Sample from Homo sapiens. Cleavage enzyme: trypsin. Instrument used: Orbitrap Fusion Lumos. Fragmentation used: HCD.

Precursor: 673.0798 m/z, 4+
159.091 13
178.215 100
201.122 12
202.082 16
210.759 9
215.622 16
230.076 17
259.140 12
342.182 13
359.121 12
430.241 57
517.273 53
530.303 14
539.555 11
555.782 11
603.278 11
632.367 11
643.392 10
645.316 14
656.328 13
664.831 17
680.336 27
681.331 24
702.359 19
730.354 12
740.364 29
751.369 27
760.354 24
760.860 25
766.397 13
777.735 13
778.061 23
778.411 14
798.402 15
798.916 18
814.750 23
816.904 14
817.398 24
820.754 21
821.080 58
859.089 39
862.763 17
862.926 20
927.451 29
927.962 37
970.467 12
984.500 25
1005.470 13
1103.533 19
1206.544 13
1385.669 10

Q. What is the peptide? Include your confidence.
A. NDELNHLEEEGRFLK(gg)AYSPASR, confident

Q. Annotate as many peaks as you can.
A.
430.241,y4
517.273,y5
859.089,y21+++
927.451,y15++
751.369,y7
680.336,y6
820.754,y20+++
862.926,y14++
230.076,b2
202.082,a2
215.622,y4++
798.402,y13++
777.735,y19+++
656.328,y16+++
1005.470,b16++
259.140,y5++
359.121,b3